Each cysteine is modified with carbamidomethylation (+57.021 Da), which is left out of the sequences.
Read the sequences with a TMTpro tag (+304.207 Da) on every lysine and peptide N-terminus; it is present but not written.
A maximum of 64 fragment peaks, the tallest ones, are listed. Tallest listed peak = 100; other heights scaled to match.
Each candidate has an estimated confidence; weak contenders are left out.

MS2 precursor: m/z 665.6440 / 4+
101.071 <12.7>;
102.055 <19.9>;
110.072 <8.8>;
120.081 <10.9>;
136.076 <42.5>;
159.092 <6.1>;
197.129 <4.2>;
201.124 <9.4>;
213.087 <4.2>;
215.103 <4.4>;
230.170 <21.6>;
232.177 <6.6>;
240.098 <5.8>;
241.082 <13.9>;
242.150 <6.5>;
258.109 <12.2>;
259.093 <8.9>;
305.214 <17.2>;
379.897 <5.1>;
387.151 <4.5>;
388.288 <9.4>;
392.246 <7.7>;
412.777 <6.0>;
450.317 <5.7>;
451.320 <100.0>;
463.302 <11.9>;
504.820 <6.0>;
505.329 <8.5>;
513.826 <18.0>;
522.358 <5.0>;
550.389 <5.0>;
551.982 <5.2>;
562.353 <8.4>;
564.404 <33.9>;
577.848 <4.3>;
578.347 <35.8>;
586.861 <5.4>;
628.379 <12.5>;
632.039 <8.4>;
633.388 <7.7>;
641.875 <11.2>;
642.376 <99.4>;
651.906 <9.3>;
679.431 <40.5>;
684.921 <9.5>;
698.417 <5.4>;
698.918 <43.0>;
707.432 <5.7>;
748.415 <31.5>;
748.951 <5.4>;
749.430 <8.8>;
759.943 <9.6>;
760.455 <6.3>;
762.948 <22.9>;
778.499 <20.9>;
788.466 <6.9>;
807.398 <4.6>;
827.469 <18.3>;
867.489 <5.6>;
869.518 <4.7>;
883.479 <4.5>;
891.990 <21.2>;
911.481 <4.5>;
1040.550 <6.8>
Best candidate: SKTTEQLQEEVVDLK
Confidence in the match: 0.90
Alternative assignments: none in contention
PTMs: only the fixed ones | Molecular formula: C98[13C]21H202N22[15N]6O38 | Monoisotopic mass: 2658.5261 Da | Precursor error: +7.8 ppm | Intensity explained: 64% | Cleavages seen: 14 of 14 | Order not fixed by the main ion series: none
Peak assignments:
451.32  y(1)
564.40  y(2)
679.43  y(3)
778.50  y(4)
392.25  b(1)
412.78  b(2) 2+
463.30  b(3) 2+
513.83  b(4) 2+
578.35  b(5) 2+
642.38  b(6) 2+
698.92  b(7) 2+
762.95  b(8) 2+
827.47  b(9) 2+
891.99  b(10) 2+
504.82  b(4)-H2O 2+
883.48  b(10)-NH3 2+
215.10  int(VD)
240.10  int(EQ-H2O)
241.08  int(EE-H2O)
242.15  int(QL)
258.11  int(EQ)
259.09  int(EE)
387.15  int(QEE)
101.07  imm(Q)
102.06  imm(E)
305.21  tag ion
Apparently also in the isolation window: SIGADYEVTDGERLPLSVK/4 at m/z 665.12, with b(2) 505.33, y(2) 550.39, b(3) 562.35, b(4) 633.39, b(5) 748.42, b(6) 911.48

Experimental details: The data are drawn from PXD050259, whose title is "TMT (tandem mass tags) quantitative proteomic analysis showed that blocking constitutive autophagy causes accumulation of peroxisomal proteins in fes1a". Sample species: Arabidopsis thaliana. The sample: material: seedlings; medium: MS solid medium. enzyme=trypsin. Note that the data were acquired on Q Exactive HF with HCD fragmentation.